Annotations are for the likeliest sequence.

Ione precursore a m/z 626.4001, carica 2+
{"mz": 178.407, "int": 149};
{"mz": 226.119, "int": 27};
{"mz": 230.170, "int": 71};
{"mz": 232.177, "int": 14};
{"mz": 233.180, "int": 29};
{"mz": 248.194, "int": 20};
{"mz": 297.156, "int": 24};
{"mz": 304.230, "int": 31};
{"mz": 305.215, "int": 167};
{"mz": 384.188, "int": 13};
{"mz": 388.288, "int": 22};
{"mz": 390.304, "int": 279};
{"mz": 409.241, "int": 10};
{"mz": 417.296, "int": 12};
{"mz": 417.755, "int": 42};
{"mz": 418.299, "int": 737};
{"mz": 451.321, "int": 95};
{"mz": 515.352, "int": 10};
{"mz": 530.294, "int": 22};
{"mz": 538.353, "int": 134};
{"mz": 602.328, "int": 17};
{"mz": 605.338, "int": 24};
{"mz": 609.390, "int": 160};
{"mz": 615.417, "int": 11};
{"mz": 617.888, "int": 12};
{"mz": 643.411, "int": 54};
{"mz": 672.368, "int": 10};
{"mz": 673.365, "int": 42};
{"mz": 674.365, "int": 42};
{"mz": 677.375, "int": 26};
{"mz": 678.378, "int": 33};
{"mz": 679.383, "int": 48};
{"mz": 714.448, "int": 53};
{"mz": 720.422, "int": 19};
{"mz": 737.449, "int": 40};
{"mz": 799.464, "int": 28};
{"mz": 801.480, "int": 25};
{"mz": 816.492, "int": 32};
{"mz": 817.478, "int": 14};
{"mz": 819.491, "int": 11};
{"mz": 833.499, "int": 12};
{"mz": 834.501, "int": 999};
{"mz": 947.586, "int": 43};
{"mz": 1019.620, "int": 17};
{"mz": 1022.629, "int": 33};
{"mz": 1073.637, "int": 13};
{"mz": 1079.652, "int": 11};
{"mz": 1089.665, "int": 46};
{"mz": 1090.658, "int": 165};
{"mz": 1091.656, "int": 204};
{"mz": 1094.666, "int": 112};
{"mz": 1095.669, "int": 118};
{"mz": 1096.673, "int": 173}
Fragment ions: y1 = 451.321, y2 = 538.353, y3 = 609.390, y6 = 834.501, y6++ = 417.755, b1 = 418.299, b4 = 643.411, b5 = 714.448, b6 = 801.480, y6-H2O = 816.492, y6-NH3 = 817.478, y6-NH3++ = 409.241, a1 = 390.304, a4 = 615.417, prec-NH3++ = 617.888, internal GAP = 226.119, internal GAPA = 297.156, whole tag = 305.215
Top hit: [TMTpro]-LGAPASK[TMTpro], low

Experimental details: The sample is from Homo sapiens. Proteolysis was carried out with trypsin. The spectra come from Orbitrap Fusion Lumos, and fragmentation was by HCD.